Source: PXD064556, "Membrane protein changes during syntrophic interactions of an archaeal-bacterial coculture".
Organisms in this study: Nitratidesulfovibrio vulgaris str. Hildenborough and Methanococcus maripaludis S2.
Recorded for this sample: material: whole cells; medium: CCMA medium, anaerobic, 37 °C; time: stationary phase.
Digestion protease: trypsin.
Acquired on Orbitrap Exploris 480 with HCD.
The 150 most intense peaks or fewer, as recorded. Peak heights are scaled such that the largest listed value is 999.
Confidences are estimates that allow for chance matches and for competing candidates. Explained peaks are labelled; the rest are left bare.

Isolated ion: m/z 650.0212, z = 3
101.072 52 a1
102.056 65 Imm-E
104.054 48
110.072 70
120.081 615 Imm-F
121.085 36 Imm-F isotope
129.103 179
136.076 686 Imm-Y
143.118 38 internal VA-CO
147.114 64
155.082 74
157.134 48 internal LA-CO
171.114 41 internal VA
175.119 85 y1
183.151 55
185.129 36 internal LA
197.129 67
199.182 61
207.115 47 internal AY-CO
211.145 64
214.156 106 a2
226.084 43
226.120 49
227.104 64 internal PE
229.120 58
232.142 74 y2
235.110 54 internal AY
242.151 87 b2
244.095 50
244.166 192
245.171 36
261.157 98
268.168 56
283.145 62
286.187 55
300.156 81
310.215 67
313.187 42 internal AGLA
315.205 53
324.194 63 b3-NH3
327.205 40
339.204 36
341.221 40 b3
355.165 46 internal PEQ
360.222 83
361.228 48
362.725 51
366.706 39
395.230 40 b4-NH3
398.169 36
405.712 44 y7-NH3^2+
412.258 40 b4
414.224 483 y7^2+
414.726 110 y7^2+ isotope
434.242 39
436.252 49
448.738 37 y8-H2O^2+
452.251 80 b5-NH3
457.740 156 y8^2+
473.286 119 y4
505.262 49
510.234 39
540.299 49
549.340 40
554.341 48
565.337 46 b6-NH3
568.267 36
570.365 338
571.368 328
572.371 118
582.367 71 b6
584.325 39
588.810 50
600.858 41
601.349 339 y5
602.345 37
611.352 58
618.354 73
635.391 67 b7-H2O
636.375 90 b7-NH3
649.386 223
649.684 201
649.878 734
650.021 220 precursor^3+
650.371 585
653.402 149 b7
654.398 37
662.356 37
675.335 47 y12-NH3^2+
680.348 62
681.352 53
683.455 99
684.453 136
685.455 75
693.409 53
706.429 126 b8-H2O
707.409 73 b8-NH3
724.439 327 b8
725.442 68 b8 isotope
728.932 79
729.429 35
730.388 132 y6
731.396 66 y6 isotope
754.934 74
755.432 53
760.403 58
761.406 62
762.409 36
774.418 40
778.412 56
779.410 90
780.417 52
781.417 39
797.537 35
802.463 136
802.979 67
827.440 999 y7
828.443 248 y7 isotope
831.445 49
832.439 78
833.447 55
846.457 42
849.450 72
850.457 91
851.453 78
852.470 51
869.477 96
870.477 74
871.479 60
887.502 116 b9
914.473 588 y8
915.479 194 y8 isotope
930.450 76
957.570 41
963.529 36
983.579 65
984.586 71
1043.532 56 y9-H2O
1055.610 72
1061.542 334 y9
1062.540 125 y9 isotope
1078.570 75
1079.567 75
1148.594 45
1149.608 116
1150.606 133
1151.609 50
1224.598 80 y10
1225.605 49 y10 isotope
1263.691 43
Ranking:
  QIVAGLAAYFSPEQLQGR, 0.99
PTMs: none; Precursor mass error: +10.4 ppm; Intensity explained: 50%; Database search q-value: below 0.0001; Protein: Methionine--tRNA ligase (metG, Q72AE2); Position in protein: 599-616; Protein's organism: Nitratidesulfovibrio vulgaris; Precursor neutral mass: 1947.042 Da; Residues whose order the peaks leave open: Q1-I2, G5-L6, L15-Q16
Looks chimeric with: EAVEHIVALDAILPIVNK, charge 3, m/z 648.71; its peaks: y1 147.114, y2 261.157, b3 300.156, y5 570.365, b7 778.412, b8 849.450, b11 1148.594